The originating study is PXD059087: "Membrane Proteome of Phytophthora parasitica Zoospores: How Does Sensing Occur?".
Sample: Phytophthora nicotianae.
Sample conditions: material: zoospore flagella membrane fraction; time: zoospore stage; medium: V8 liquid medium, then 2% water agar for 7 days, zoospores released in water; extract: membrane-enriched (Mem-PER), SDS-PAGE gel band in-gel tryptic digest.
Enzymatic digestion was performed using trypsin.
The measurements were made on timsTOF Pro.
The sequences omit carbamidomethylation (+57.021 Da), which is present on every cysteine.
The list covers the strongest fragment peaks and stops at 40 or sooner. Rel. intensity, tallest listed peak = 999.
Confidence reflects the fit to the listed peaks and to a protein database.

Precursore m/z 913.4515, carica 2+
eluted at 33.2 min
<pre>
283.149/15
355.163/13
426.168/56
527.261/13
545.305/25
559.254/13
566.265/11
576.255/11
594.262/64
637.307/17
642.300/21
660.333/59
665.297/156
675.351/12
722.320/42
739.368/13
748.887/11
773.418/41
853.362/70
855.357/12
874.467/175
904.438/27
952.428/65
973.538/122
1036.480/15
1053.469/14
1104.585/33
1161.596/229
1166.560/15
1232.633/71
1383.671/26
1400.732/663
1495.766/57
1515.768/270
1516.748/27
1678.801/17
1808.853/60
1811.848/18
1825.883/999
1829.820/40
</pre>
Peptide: FYDPAAGMVTLDGNNLK
Reliability: 0.99
Precursor error: +9.2 ppm; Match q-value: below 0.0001; Order not shown by the fragments: P4-A5, G13-K17
Peaks accounted for: 545.305 y5, 660.333 y6 +D, 773.418 y7 +L, 874.467 y8 +T, 973.538 y9 +V, 1104.585 y10 +M, 1161.596 y11 +G, 1232.633 y12 +A, 1400.732 y14 +PA, 1515.768 y15 +D, 1678.801 y16 +Y, 426.168 b3 +FYD, 594.262 b5 +PA, 665.297 b6 +A, 722.320 b7 +G, 853.362 b8 +M, 952.428 b9 +V, 1053.469 b10 +T, 1166.560 b11 +L, 576.255 b5-H2O, 283.149 a2, 566.265 a5, 904.438 p-H2O++, 1825.883 p, 355.163 int DPAA